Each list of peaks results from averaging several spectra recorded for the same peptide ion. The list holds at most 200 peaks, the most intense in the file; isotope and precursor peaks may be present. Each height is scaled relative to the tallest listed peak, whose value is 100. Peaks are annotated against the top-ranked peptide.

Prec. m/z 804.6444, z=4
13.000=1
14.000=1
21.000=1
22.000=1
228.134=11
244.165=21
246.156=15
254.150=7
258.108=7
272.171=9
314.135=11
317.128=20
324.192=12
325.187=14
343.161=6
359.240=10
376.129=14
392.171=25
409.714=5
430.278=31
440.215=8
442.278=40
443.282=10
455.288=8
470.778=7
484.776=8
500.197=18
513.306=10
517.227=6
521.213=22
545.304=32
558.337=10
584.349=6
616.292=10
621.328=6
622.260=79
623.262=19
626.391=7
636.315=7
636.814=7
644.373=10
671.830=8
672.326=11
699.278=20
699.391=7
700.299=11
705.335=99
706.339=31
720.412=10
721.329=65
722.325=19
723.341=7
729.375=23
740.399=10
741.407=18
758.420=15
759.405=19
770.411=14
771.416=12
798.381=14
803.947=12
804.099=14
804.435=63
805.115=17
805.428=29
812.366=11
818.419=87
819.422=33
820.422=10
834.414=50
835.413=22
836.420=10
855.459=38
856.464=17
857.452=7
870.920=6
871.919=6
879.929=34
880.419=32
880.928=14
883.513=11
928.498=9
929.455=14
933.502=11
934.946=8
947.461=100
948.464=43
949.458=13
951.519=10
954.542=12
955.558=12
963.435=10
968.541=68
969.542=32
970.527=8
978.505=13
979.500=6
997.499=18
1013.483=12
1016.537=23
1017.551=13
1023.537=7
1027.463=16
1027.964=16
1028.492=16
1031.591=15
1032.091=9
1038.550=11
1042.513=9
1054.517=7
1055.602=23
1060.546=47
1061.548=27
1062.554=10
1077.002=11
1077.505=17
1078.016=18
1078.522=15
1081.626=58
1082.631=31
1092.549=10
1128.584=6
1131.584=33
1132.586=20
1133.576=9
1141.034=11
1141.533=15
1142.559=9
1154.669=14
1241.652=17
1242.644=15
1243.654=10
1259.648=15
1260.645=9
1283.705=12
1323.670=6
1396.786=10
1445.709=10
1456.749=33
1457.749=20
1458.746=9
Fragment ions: [(246.156, "y2 +AR"), (359.240, "y3 +L"), (430.278, "y4 +A"), (545.304, "y5 +D"), (705.335, "y6 +C[+57.0215]"), (818.419, "y7 +I"), (409.714, "y7^2"), (947.461, "y8 +E"), (1060.546, "y9 +L"), (1131.584, "y10 +A"), (1259.648, "y11 +Q"), (1445.709, "y13 +GE"), (879.929, "y16^2 +PDT"), (513.306, "b5"), (626.391, "b6 +I"), (741.407, "b7 +D"), (855.459, "b8 +N"), (968.541, "b9 +L"), (484.776, "b9^2"), (1081.626, "b10 +L"), (1241.652, "b11 +C[+57.0215]"), (621.328, "b11^2"), (729.375, "b13^2 +SQ[+0.9840]"), (929.455, "y8-18"), (870.920, "y16-18^2"), (951.519, "b9-17"), (228.134, "internal NL"), (258.108, "internal EQ"), (314.135, "internal SQ[+0.9840]P"), (343.161, "internal IDN"), (500.197, "internal PDTGE"), (706.339, "y6 isotope"), (819.422, "y7 isotope"), (820.422, "y7 2nd isotope"), (856.464, "b8 isotope"), (880.419, "y16^2 isotope"), (880.928, "y16^2 2nd isotope"), (948.464, "y8 isotope"), (949.458, "y8 2nd isotope"), (969.542, "b9 isotope"), (1061.548, "y9 isotope"), (1062.554, "y9 2nd isotope"), (1082.631, "b10 isotope"), (1132.586, "y10 isotope"), (1133.576, "y10 2nd isotope"), (1242.644, "b11 isotope"), (1243.654, "b11 2nd isotope"), (1260.645, "y11 isotope")]
Match: KLGVDIDNLLC[+57.0215]SQ[+0.9840]PDTGEQALEIC[+57.0215]DALAR 80%; else KLGVDIDNLLC[+57.0215]SQPDTGEQ[+0.9840]ALEIC[+57.0215]DALAR 15%
Organism: Escherichia coli

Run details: Species sampled: Escherichia coli. MS/MS fragmentation: HCD.